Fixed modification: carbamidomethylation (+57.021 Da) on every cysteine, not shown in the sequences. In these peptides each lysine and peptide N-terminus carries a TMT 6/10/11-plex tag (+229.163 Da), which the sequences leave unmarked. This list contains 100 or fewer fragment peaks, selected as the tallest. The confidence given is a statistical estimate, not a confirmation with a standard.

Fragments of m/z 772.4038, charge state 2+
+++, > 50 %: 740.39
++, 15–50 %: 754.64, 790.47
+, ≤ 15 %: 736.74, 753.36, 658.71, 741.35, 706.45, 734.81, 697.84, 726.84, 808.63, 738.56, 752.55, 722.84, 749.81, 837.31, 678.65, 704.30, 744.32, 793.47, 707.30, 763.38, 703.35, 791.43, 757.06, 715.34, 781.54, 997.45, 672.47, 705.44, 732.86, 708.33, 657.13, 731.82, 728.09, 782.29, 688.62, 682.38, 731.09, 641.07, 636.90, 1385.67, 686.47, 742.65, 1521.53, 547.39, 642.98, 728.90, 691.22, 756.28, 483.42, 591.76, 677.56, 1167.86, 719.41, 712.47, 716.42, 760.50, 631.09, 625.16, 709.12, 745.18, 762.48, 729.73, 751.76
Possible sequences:
  M[Oxidation]AVCPNYSK [0.80]
Peak assignments: 740.39 -> y4+, 837.31 -> y5+, 997.45 -> y6+, 763.38 -> p-H2O++, 741.35 -> y4+ isotope

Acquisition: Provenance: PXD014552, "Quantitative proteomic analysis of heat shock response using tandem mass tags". Source species: Saccharomyces cerevisiae. Sample conditions: run type: fraction series; method: TMT 2-plex, multinotch SPS-MS3, Orbitrap Fusion; fraction: super-fraction 10. Fragments were measured at unit resolution, so match them within 0.5 m/z.